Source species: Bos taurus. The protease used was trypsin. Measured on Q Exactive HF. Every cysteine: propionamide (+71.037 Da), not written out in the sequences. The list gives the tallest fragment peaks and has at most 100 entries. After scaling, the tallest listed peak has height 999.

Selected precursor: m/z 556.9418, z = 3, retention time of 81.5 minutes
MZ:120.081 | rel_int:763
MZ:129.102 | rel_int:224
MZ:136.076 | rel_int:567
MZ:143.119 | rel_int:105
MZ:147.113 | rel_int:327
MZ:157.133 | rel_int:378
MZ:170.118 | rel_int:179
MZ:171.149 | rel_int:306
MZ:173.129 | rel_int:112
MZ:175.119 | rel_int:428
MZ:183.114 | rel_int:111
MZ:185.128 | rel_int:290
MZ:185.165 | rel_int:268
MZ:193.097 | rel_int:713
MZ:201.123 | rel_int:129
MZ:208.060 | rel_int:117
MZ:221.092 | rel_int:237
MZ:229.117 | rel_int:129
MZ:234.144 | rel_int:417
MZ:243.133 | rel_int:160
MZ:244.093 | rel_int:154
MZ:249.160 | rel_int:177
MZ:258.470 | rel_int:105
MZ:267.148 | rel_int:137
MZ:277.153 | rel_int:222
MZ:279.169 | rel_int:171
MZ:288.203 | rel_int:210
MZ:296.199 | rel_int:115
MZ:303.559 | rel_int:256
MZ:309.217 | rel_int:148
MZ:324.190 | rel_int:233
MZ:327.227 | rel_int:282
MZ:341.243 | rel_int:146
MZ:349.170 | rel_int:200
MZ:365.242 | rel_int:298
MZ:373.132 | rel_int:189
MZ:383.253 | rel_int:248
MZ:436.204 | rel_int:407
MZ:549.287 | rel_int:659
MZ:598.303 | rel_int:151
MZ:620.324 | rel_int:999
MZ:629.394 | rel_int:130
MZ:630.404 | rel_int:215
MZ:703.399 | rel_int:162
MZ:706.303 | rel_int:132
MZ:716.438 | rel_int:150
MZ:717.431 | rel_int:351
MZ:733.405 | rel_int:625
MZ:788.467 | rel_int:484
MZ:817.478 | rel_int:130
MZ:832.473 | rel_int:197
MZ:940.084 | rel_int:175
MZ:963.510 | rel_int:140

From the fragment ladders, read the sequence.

The neutral mass is 1667.804 Da for the 3+ precursor at m/z 556.9418.

y series, read from the C-terminus, starting from water plus a proton (19.018):
y1 147.113: +128.095 = K
y2 234.144: +87.031 = S
y3 349.170: +115.026 = D
y4 436.204: +87.034 = S
y5 549.287: +113.083 = L/I
y6 620.324: +71.037 = A
y7 733.405: +113.081 = L/I
y8 832.473: +99.068 = V
y9 963.510: +131.037 = M
From the final y ion to the full peptide (MH+): 705.30 = residues left unassigned

b series, reading in from the N-terminus, initial value a proton (1.007):
b2 221.092: +220.085 = a gap, perhaps G + Y
b? 706.303: +485.211 = residues left unassigned

That gives [220.085 Da][485.211 Da]MVLALSDSK; these steps do not settle the rest. Each L may be isoleucine.

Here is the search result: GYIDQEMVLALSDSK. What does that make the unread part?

GY accounts for the 220.085 gap (calc. 220.085).
IDQE accounts for the 485.211 gap (calc. 485.212).
The peptide's calculated mass is 1667.808 Da.

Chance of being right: 99%
Fragment assignments: 147.113 y1, 234.144 y2, 349.170 y3, 436.204 y4, 549.287 y5, 620.324 y6, 733.405 y7, 832.473 y8, 963.510 y9, 221.092 b2, 706.303 b6, 129.102 y1-H2O, 193.097 a2, 373.132 DQE internal, 136.076 Imm-Y